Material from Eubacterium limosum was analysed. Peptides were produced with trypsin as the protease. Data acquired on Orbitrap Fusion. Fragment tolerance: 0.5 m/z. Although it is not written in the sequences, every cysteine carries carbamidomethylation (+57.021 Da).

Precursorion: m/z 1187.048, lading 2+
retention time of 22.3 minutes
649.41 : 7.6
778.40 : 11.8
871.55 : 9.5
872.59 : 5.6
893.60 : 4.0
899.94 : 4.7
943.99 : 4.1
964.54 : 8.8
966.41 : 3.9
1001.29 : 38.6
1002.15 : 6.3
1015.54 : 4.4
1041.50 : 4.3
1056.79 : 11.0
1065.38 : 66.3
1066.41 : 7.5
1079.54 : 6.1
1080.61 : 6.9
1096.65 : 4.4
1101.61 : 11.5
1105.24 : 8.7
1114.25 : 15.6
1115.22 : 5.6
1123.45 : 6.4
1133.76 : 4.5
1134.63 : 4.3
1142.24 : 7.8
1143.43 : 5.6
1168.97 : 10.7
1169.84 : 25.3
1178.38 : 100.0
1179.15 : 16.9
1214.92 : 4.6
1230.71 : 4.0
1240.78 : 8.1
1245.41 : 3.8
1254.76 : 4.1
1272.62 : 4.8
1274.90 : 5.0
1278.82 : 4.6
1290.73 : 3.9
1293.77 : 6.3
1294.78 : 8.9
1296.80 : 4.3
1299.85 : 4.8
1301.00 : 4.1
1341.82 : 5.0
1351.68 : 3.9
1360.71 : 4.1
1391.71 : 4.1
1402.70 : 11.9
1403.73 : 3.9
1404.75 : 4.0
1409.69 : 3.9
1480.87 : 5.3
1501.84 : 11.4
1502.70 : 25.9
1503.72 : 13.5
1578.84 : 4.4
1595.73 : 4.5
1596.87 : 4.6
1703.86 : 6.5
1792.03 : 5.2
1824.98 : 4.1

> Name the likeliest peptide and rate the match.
{"EDKPLSSEEQEHADEVQFGAK": "99%"}

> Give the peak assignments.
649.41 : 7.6 y6
778.40 : 11.8 y7
871.55 : 9.5 unassigned
872.59 : 5.6 unassigned
893.60 : 4.0 y8
899.94 : 4.7 unassigned
943.99 : 4.1 unassigned
964.54 : 8.8 y9
966.41 : 3.9 unassigned
1001.29 : 38.6 y18++
1002.15 : 6.3 unassigned
1015.54 : 4.4 b9
1041.50 : 4.3 unassigned
1056.79 : 11.0 unassigned
1065.38 : 66.3 y19++
1066.41 : 7.5 unassigned
1079.54 : 6.1 unassigned
1080.61 : 6.9 unassigned
1096.65 : 4.4 unassigned
1101.61 : 11.5 y10
1105.24 : 8.7 b20-H2O++
1114.25 : 15.6 b20++ or y20-NH3++
1115.22 : 5.6 unassigned
1123.45 : 6.4 unassigned
1133.76 : 4.5 unassigned
1134.63 : 4.3 unassigned
1142.24 : 7.8 unassigned
1143.43 : 5.6 unassigned
1168.97 : 10.7 unassigned
1169.84 : 25.3 unassigned
1178.38 : 100.0 precursor-H2O++
1179.15 : 16.9 unassigned
1214.92 : 4.6 unassigned
1230.71 : 4.0 y11
1240.78 : 8.1 unassigned
1245.41 : 3.8 unassigned
1254.76 : 4.1 unassigned
1272.62 : 4.8 b11
1274.90 : 5.0 unassigned
1278.82 : 4.6 unassigned
1290.73 : 3.9 unassigned
1293.77 : 6.3 unassigned
1294.78 : 8.9 unassigned
1296.80 : 4.3 unassigned
1299.85 : 4.8 unassigned
1301.00 : 4.1 unassigned
1341.82 : 5.0 unassigned
1351.68 : 3.9 unassigned
1360.71 : 4.1 unassigned
1391.71 : 4.1 b12-H2O
1402.70 : 11.9 unassigned
1403.73 : 3.9 unassigned
1404.75 : 4.0 unassigned
1409.69 : 3.9 b12
1480.87 : 5.3 unassigned
1501.84 : 11.4 unassigned
1502.70 : 25.9 unassigned
1503.72 : 13.5 unassigned
1578.84 : 4.4 b14-NH3
1595.73 : 4.5 b14
1596.87 : 4.6 b14 isotope
1703.86 : 6.5 y15
1792.03 : 5.2 unassigned
1824.98 : 4.1 unassigned

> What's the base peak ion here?
You are looking at precursor-H2O++ at m/z 1178.38, which corresponds to the whole peptide after loss of water.

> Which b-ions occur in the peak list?
b9, b11, b12 and b14.

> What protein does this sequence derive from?
Uncharacterized protein (B2M23_10700, A0AAC9QU55), residues 48 to 68.